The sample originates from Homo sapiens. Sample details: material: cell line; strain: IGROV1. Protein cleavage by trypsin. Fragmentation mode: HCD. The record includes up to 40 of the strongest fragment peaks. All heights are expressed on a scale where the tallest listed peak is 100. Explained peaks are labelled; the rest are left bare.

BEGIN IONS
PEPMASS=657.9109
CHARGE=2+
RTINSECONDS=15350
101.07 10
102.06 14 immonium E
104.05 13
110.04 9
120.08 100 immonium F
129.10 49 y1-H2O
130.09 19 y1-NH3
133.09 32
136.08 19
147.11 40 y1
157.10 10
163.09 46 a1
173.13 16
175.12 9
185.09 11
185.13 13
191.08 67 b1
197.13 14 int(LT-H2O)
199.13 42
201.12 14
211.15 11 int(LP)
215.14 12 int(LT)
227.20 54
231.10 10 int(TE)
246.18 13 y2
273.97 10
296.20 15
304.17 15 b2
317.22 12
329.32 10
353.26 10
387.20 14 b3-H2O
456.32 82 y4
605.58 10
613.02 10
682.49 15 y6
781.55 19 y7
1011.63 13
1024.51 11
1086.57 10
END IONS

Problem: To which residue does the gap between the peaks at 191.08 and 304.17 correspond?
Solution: Measured gap 113.09 versus residue mass 113.08: a match to leucine or isoleucine (L/I).

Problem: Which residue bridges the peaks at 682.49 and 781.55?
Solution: Taking the difference yields 99.06, in agreement with valine (V), residue mass 99.07.

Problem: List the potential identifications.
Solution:
  (+43.01)-FLTEVLLPIVK: 99%

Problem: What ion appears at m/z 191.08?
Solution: At m/z 191.08 the ion is b1, which denotes the first residue (F), charge 1+.

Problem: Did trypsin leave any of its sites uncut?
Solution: None.

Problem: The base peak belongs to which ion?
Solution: Peak m/z 120.08 -> immonium F: the immonium ion of phenylalanine.